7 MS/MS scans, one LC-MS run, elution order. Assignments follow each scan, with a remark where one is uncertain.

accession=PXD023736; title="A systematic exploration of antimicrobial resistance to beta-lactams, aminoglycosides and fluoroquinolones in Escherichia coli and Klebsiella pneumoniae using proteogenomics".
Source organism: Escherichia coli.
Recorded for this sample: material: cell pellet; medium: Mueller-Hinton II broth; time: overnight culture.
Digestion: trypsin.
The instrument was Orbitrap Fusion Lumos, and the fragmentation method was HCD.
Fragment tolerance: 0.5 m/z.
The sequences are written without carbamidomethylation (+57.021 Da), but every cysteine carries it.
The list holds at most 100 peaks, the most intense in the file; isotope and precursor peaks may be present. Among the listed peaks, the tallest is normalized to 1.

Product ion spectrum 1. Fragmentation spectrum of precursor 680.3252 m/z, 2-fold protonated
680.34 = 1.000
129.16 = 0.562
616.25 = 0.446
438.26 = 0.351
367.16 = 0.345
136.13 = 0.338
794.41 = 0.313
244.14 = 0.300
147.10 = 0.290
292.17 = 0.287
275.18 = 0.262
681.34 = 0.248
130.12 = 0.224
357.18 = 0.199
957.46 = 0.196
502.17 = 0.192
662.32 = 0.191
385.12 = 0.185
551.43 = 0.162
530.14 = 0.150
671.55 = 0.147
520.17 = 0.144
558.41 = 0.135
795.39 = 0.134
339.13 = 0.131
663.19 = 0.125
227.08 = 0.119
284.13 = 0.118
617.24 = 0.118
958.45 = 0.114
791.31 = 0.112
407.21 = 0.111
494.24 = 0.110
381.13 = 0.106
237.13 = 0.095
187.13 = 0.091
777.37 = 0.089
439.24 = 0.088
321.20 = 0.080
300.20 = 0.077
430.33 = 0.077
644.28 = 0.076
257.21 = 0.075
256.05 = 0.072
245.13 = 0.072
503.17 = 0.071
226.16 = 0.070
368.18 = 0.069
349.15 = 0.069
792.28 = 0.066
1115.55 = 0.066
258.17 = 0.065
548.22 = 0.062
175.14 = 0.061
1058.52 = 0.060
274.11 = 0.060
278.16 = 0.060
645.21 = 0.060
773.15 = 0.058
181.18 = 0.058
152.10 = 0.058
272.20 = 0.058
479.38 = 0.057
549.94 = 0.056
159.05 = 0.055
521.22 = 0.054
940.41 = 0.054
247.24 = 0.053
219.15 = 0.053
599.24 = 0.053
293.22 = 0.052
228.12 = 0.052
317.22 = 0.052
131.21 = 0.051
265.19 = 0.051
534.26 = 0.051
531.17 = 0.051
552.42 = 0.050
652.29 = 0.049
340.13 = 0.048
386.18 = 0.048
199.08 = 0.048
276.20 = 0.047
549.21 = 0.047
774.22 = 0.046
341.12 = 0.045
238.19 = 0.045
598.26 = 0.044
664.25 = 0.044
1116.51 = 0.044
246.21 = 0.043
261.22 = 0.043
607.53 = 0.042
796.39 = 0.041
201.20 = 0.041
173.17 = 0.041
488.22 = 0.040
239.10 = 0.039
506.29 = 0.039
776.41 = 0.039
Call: EN(deam)GTYNEIYKK (98%)
Molecular formula: C60H90N14O22 | Bond coverage: 9 of 10
Labelled peaks: 129.16 = y1-H2O | 616.25 = y10^2+ | 438.26 = y3 | 136.13 = imm Y | 794.41 = y6 | 147.10 = y1 | 275.18 = y2 | 957.46 = y7 | 662.32 = y5-H2O or b6-H2O | 385.12 = b4-H2O | 551.43 = y4 | 671.55 = p-H2O^2+ | 558.41 = y9^2+ | 795.39 = y6 13C | 227.08 = b2-H2O | 284.13 = b3-H2O | 958.45 = y7 13C | 791.31 = b7-H2O | 777.37 = y6-NH3 | 439.24 = y3 13C | 257.21 = y2-H2O | 1115.55 = y9 | 548.22 = b5-H2O | 1058.52 = y8 | 274.11 = a3 | 479.38 = y7^2+ | 940.41 = y7-NH3 | 552.42 = y4 13C | 598.26 = b10-H2O^2+ | 1116.51 = y9 13C | 776.41 = y6-H2O

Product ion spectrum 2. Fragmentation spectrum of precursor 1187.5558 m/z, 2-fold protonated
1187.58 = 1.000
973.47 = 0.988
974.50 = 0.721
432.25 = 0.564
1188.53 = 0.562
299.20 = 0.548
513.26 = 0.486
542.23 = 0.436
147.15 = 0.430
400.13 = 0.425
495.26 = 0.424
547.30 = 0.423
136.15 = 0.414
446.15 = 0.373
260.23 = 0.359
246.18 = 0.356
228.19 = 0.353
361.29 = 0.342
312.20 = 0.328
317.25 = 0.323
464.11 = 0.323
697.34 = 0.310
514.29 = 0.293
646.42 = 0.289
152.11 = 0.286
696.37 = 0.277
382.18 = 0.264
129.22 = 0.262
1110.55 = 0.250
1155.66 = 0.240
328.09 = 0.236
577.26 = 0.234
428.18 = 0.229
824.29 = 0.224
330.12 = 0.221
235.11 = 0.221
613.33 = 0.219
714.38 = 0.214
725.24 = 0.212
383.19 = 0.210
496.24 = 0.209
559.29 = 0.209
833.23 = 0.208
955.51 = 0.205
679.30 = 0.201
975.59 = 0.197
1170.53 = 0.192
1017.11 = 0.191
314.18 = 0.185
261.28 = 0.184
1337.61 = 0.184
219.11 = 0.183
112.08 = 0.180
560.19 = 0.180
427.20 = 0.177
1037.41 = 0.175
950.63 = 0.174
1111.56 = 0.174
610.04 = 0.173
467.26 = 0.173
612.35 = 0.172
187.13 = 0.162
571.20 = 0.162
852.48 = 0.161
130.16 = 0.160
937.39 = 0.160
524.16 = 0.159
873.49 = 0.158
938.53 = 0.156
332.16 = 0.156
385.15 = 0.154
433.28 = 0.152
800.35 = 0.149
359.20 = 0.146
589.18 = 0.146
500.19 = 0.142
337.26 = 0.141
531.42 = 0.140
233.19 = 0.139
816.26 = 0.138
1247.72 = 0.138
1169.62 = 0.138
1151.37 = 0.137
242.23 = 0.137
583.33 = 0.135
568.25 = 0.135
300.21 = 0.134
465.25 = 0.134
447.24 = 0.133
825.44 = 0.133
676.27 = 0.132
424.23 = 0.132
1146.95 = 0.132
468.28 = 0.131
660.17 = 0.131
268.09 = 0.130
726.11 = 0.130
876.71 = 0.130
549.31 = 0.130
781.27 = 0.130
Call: SGTAM(ox)LVDDYGHHPTEVDATIK selected as M+1 (99%)
Molecular formula: C101H157N27O37S | Bond coverage: 14 of 21 | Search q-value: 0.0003
Labelled peaks: 973.47 = y9 | 974.50 = y9 13C | 432.25 = y4 | 299.20 = b4-H2O | 147.15 = y1 | 547.30 = y5 | 136.15 = imm Y | 446.15 = b5-H2O | 260.23 = y2 | 246.18 = b3 | 228.19 = b3-H2O | 361.29 = y3 | 317.25 = b4 | 464.11 = b5 | 646.42 = y6 | 1110.55 = y10 | 577.26 = b6 | 559.29 = b6-H2O | 955.51 = y9-H2O or y17^2+ | 1111.56 = y10 13C | 433.28 = y4 13C | 1247.72 = y11 | 242.23 = y2-H2O | 465.25 = b5 13C | 447.24 = b5-H2O 13C | 676.27 = b7 | 549.31 = a6

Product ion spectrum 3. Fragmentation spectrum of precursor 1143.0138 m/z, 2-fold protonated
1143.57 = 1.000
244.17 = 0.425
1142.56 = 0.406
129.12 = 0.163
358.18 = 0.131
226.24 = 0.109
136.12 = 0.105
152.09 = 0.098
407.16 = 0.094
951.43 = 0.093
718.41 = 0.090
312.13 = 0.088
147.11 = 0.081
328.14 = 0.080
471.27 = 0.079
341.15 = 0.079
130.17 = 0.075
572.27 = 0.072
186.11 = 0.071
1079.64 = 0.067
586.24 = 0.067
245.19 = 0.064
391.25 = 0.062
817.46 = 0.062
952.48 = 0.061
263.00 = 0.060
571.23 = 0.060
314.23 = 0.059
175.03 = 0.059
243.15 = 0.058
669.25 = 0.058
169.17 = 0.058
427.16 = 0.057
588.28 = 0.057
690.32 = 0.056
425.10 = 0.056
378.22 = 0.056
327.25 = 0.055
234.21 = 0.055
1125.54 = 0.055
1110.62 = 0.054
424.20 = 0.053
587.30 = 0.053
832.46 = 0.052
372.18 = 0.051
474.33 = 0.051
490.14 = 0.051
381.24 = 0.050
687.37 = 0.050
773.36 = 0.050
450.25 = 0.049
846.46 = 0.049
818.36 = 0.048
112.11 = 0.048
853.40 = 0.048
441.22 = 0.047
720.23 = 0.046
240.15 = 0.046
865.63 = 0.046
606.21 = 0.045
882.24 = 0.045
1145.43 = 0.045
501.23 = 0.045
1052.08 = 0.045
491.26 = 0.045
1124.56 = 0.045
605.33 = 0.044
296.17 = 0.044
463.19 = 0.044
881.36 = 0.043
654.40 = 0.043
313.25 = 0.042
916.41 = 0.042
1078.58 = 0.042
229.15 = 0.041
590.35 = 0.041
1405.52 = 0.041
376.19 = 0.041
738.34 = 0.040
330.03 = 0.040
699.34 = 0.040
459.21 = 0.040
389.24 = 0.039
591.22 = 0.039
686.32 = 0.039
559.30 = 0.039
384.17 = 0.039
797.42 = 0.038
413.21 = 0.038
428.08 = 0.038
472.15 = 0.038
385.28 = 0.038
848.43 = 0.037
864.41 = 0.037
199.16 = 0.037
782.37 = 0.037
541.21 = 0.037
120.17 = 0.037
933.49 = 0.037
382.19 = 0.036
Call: KYDM(ox)DLVVCGHHQDFW(kyn)SK (40%)
Labelled peaks: 129.12 = y1-H2O | 136.12 = imm Y | 407.16 = b3 | 951.43 = y7 | 147.11 = y1 | 571.23 = y4 | 669.25 = b5 | 234.21 = y2 | 424.20 = y3 | 853.40 = a7 | 1145.43 = y9 | 881.36 = b7 | 389.24 = b3-H2O | 686.32 = y5 | 864.41 = b7-NH3 | 782.37 = b6 | 120.17 = imm F

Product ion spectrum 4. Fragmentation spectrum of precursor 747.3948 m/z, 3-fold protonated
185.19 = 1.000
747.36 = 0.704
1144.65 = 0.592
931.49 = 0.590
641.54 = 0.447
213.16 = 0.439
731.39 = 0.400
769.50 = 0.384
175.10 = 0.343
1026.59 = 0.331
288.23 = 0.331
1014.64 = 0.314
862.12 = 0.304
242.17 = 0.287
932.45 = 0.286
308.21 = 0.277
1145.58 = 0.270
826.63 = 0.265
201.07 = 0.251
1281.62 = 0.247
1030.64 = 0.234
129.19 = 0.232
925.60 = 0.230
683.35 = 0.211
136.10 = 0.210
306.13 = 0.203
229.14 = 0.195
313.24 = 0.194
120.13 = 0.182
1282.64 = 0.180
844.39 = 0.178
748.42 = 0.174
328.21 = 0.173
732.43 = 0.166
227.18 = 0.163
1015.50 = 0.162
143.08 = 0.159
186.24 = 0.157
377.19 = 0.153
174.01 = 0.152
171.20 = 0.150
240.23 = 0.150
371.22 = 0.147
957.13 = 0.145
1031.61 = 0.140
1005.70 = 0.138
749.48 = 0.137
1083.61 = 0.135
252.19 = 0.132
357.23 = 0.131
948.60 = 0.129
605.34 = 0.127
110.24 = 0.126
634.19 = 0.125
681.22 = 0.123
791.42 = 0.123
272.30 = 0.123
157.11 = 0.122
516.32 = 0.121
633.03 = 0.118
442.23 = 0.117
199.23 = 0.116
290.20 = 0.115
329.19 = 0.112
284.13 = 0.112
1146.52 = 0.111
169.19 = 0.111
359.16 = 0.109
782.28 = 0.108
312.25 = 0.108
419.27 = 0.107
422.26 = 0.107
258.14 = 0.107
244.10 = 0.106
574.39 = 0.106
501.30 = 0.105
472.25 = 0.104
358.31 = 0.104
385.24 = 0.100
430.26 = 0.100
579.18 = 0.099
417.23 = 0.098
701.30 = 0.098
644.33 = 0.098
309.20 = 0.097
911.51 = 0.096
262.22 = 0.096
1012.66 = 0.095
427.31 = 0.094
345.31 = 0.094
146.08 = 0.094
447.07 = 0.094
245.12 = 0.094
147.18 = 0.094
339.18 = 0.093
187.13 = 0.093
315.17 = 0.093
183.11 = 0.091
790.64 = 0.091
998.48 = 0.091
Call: VLDW(kyn)AAEGLHNVSISQVELR (90%)
Molecular formula: C98H158N28O32 | Bond coverage: 15 of 19 | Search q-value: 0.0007
Labelled peaks: 185.19 = a2 | 1144.65 = y10 | 931.49 = y8 | 641.54 = y11^2+ | 213.16 = b2 | 731.39 = y6 | 175.10 = y1 | 288.23 = y2 | 1014.64 = y18^2+ | 862.12 = y16^2+ | 932.45 = y8 13C | 1145.58 = y10 13C | 826.63 = y15^2+ | 1281.62 = y11 | 1030.64 = y9 | 1282.64 = y11 13C | 844.39 = y7 | 328.21 = b3 | 732.43 = y6 13C | 957.13 = y17^2+ | 1031.61 = y9 13C | 157.11 = y1-H2O | 516.32 = y4 | 417.23 = y3 | 644.33 = y5

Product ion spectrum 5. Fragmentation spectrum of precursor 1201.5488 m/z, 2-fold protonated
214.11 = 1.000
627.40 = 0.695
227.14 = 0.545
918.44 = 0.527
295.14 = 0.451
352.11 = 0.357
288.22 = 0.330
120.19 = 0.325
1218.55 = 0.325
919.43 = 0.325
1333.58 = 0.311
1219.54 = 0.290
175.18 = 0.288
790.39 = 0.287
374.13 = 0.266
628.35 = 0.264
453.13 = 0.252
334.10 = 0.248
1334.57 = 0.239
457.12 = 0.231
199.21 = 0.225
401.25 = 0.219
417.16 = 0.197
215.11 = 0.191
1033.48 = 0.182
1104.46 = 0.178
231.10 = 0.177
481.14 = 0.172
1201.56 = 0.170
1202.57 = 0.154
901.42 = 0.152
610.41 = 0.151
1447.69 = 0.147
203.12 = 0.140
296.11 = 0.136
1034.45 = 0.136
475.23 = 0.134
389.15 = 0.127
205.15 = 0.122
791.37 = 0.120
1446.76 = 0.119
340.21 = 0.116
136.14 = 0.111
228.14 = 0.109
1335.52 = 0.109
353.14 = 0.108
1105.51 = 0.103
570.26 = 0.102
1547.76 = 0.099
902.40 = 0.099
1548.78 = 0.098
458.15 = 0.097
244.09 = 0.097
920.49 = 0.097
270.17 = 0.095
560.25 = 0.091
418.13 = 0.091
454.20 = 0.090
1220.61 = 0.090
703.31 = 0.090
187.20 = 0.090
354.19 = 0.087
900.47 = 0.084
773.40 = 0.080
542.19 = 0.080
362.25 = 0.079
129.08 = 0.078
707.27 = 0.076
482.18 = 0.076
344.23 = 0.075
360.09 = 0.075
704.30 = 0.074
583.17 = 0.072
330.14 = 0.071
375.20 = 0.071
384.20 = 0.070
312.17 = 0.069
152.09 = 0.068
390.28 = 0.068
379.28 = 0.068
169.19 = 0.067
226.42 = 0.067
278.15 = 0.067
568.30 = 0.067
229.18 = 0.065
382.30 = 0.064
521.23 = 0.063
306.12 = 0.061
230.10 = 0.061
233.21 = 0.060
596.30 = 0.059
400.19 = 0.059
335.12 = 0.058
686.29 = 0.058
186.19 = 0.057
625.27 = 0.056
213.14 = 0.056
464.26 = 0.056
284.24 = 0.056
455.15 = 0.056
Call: FM(ox)GEPEFTIDN(deam)ADQYPEILR (50%) / FM(ox)GEPEFTIDNADQYPEILR selected as M+1 (35%) / FM(ox)GEPEFTIDNADQ(deam)YPEILR (5%)
Labelled peaks under the best match: 627.40 = y5 | 918.44 = y7 | 295.14 = b2 | 352.11 = b3 | 288.22 = y2 | 919.43 = y7 13C | 1219.54 = y10 | 175.18 = y1 | 790.39 = y6 | 628.35 = y5 13C | 453.13 = a4 | 334.10 = b3-H2O | 1334.57 = y11 | 401.25 = y3 | 1033.48 = y8 | 1104.46 = y9 | 481.14 = b4 | 901.42 = y7-NH3 | 610.41 = y10^2+ or y5-NH3 | 1447.69 = y12 | 1034.45 = y8 13C | 791.37 = y6 13C | 136.14 = imm Y | 1335.52 = y11 13C | 353.14 = b3 13C | 1105.51 = y9 13C | 902.40 = y7-NH3 13C | 270.17 = y2-H2O | 560.25 = b5-H2O | 1220.61 = y10 13C | 900.47 = y7-H2O | 773.40 = y6-NH3 | 707.27 = b6 | 482.18 = b4 13C | 384.20 = y3-NH3

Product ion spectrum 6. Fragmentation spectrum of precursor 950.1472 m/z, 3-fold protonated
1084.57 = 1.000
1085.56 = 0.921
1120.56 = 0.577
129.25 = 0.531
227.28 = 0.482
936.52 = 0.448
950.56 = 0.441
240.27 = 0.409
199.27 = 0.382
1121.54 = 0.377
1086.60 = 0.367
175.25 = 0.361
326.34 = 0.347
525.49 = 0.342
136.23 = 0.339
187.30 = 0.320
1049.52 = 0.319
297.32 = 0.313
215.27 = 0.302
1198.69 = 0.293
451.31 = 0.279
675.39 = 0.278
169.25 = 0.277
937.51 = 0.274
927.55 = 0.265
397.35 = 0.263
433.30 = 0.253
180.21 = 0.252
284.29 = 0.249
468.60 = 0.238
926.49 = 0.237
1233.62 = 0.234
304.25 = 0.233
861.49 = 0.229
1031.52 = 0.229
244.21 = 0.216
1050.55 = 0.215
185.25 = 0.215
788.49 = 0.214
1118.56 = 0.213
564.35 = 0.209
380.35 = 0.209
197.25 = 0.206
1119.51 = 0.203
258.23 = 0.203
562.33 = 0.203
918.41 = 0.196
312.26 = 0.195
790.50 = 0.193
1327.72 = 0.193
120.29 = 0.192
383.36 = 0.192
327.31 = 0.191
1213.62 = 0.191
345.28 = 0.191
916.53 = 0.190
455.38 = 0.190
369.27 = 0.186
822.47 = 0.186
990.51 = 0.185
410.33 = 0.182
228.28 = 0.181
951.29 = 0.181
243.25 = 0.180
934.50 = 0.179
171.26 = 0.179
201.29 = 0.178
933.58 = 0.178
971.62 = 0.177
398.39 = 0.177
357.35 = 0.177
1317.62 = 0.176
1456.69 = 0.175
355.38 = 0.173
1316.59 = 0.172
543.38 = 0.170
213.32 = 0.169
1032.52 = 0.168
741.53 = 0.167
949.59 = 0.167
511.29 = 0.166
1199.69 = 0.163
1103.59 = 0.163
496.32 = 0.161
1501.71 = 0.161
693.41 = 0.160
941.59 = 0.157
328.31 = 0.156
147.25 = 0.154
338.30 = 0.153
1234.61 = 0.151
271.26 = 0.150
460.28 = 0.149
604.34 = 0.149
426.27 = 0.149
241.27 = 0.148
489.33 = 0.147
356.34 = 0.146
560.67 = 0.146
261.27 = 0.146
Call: ELHALEENLAIISNSEPAQLLEEER selected as M+1 (70%) / ELHALEENLAIISN(deam)SEPAQLLEEER (15%)
The 1 Da shift has two readings: isotope or deamidation.
Labelled peaks under the best match: 1084.57 = y9 | 1120.56 = b10 | 936.52 = b8 | 1121.54 = b10 13C | 175.25 = y1 | 525.49 = b9^2+ | 1049.52 = b9 | 215.27 = a2 | 451.31 = b4 | 675.39 = y5 | 937.51 = b8 13C | 433.30 = y3 | 1233.62 = b11 | 304.25 = y2 | 1031.52 = b9-H2O | 1050.55 = b9 13C | 788.49 = y6 | 564.35 = b5 | 380.35 = b3 | 562.33 = y4 | 1213.62 = y10 | 916.53 = y7 | 822.47 = b7 | 243.25 = b2 | 1103.59 = b10-NH3 | 1501.71 = y13 | 693.41 = b6 | 338.30 = y5^2+ or b6-H2O^2+

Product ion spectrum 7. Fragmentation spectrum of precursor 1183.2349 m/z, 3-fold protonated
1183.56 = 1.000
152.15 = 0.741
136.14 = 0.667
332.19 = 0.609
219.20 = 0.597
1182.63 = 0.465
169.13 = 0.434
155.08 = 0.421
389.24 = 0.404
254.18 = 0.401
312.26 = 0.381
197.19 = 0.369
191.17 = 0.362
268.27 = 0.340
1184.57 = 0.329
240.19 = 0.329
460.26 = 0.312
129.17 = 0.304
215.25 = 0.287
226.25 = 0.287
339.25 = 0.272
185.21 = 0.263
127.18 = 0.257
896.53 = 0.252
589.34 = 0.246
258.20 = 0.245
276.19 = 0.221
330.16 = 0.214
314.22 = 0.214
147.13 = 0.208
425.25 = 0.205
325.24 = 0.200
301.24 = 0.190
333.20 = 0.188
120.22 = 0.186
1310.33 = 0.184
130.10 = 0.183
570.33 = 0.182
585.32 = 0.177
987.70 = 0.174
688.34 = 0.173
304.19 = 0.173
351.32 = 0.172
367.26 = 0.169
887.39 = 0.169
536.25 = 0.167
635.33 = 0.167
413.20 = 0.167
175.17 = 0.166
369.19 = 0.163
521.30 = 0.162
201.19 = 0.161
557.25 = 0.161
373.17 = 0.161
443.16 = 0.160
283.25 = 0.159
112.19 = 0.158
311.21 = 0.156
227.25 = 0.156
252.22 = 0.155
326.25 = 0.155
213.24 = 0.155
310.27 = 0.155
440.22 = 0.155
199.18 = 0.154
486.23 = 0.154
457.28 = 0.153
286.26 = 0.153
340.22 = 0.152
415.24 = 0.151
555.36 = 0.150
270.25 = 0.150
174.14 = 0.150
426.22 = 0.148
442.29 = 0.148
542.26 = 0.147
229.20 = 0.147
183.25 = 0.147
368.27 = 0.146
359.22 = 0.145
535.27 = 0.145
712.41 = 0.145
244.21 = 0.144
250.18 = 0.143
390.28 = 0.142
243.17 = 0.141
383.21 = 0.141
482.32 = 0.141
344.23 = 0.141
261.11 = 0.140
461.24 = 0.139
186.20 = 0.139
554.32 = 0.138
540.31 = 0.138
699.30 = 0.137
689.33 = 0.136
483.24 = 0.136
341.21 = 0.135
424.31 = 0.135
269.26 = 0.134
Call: M(ox)AIGPVIDN(deam)GFYYDVDLDRTLTQEDVEALEK selected as M+1 (75%) / M(ox)AIGPVIDNGFYYDVDLDRTLTQEDVEALEK selected as M+2 (10%)
The 1 Da shift has two readings: isotope or deamidation.
Labelled peaks under the best match: 136.14 = imm Y | 332.19 = b3 | 219.20 = b2 | 389.24 = y3 or b4 | 191.17 = a2 | 460.26 = y4 | 129.17 = y1-H2O | 589.34 = y5 | 276.19 = y2 | 314.22 = b3-H2O | 147.13 = y1 | 120.22 = imm F | 1310.33 = y22^2+ | 585.32 = b6 | 987.70 = y17^2+ | 688.34 = y6 or y12^2+ | 304.19 = a3 | 486.23 = b5 | 442.29 = y4-H2O